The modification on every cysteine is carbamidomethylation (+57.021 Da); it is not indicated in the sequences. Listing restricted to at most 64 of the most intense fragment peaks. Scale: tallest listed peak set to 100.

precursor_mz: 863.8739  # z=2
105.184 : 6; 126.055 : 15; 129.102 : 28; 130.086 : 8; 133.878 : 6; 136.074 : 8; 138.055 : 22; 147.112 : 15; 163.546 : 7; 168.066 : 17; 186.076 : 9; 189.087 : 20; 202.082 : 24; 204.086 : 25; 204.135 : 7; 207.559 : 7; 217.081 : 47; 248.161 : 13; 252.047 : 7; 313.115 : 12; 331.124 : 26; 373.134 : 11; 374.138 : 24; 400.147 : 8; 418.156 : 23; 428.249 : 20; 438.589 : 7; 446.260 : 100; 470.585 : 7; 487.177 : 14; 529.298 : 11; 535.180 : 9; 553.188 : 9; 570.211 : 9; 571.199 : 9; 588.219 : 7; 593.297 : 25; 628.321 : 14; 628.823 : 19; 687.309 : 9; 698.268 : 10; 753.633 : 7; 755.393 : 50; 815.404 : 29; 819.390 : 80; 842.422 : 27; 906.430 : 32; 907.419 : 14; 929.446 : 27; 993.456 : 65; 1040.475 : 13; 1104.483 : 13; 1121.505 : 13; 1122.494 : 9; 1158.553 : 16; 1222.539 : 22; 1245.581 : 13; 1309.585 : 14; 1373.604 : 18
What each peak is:
| m/z | ion |
|---|---|
| 147.112 | y1 |
| 248.161 | y2 |
| 446.260 | y4 |
| 593.297 | y5 |
| 819.390 | y7 |
| 906.430 | y8 |
| 993.456 | y9 |
| 1121.505 | y10 |
| 1222.539 | y11 |
| 1309.585 | y12 |
| 217.081 | b2 |
| 331.124 | b3 |
| 418.156 | b4 |
| 129.102 | y1-H2O |
| 130.086 | y1-NH3 |
| 428.249 | y4-H2O |
| 529.298 | y5-CH4SO |
| 755.393 | y7-CH4SO |
| 842.422 | y8-CH4SO |
| 1104.483 | y10-NH3 |
| 1158.553 | y11-CH4SO |
| 313.115 | b3-H2O |
| 400.147 | b4-H2O |
| 487.177 | b5-H2O |
| 588.219 | b6-H2O |
| 189.087 | a2 |
| 202.082 | internal NS |
| 374.138 | internal PEM[Oxidation] |
Peptide: SENSSTQSSPEM[Oxidation]PTTK
ID confidence: very strong, 99%
Molecular formula: C67H111N19O32S
Mass error: -1.8 ppm
Source protein: Rap1 GTPase-activating protein 1 (RAP1GAP, P47736)
Protein positions: 534-549
Organism: Homo sapiens
Precursor neutral mass: 1725.733 Da
Residues the ladder does not order: S1-E2, P10-E11, P13-T14

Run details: Species of origin: Homo sapiens. Protease: trypsin. MS/MS on Q Exactive Plus, fragmentation by HCD.